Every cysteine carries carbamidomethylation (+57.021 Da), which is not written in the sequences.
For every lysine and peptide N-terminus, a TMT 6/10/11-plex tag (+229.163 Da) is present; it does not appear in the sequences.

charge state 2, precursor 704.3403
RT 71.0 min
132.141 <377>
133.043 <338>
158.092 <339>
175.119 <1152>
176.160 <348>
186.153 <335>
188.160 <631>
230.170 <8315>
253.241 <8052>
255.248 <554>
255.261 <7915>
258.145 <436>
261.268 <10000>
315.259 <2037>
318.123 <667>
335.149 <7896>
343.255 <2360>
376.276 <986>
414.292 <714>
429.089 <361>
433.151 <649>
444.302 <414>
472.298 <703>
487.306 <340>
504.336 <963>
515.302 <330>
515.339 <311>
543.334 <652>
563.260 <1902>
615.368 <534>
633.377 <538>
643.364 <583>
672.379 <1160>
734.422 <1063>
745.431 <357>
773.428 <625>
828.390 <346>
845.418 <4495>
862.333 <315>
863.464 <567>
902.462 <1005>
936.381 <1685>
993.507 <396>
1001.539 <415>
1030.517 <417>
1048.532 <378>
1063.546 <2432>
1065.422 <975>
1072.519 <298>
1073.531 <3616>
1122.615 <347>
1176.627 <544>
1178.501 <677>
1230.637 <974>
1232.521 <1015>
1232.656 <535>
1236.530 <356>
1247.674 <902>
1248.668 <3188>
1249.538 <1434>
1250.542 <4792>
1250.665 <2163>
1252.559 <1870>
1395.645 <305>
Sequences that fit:
* LEGNSDIDCR: high, 99%
PTMs: only the fixed ones
Precursor mass error: -0.2 ppm
Matched intensity: 39%
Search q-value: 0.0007
Measured neutral mass: 1406.666 Da
Fragment ions:
132.141 <377> <none>
133.043 <338> <imm C(cam)>
158.092 <339> <y(1)-NH3+>
175.119 <1152> <y(1)+>
176.160 <348> <none>
186.153 <335> <none>
188.160 <631> <none>
230.170 <8315> <tag ion>
253.241 <8052> <none>
255.248 <554> <none>
255.261 <7915> <none>
258.145 <436> <none>
261.268 <10000> <none>
315.259 <2037> <a(1)+>
318.123 <667> <y(2)-NH3+>
335.149 <7896> <y(2)+>
343.255 <2360> <b(1)+>
376.276 <986> <none>
414.292 <714> <none>
429.089 <361> <none>
433.151 <649> <y(3)-NH3+>
444.302 <414> <a(2)+>
472.298 <703> <b(2)+>
487.306 <340> <none>
504.336 <963> <none>
515.302 <330> <none>
515.339 <311> <none>
543.334 <652> <none>
563.260 <1902> <y(4)+>
615.368 <534> <a(4)+>
633.377 <538> <none>
643.364 <583> <b(4)+>
672.379 <1160> <none>
734.422 <1063> <none>
745.431 <357> <none>
773.428 <625> <none>
828.390 <346> <b(6)-NH3+>
845.418 <4495> <b(6)+>
862.333 <315> <y(7)-NH3+>
863.464 <567> <none>
902.462 <1005> <none>
936.381 <1685> <y(8)+>
993.507 <396> <none>
1001.539 <415> <none>
1030.517 <417> <none>
1048.532 <378> <none>
1063.546 <2432> <none>
1065.422 <975> <y(9)+>
1072.519 <298> <none>
1073.531 <3616> <b(8)+>
1122.615 <347> <none>
1176.627 <544> <none>
1178.501 <677> <none>
1230.637 <974> <none>
1232.521 <1015> <none>
1232.656 <535> <none>
1236.530 <356> <none>
1247.674 <902> <none>
1248.668 <3188> <none>
1249.538 <1434> <none>
1250.542 <4792> <none>
1250.665 <2163> <none>
1252.559 <1870> <none>
1395.645 <305> <none>
Likely interfering peptide: IAEETEQK (2+), giving 376.276 is y(1)+; 414.292 is b(2)+; 504.336 is y(2)+; 543.334 is b(3)+; 633.377 is y(3)+; 672.379 is b(4)+; 734.422 is y(4)+; 773.428 is b(5)+; 863.464 is y(5)+; 902.462 is b(6)+; 1063.546 is y(7)+

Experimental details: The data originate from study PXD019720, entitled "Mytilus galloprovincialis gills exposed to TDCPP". Biological source: Mytilus galloprovincialis. Sample conditions: run type: fraction series; material: gills; mixed conditions: control, solvent control (acetone) and TDCPP 10 µg/L at 7 and 28 days; extract: high pH reversed-phase peptide fraction; fraction: fraction 1. The peptides result from digestion with trypsin. Instrument | LTQ Orbitrap Elite.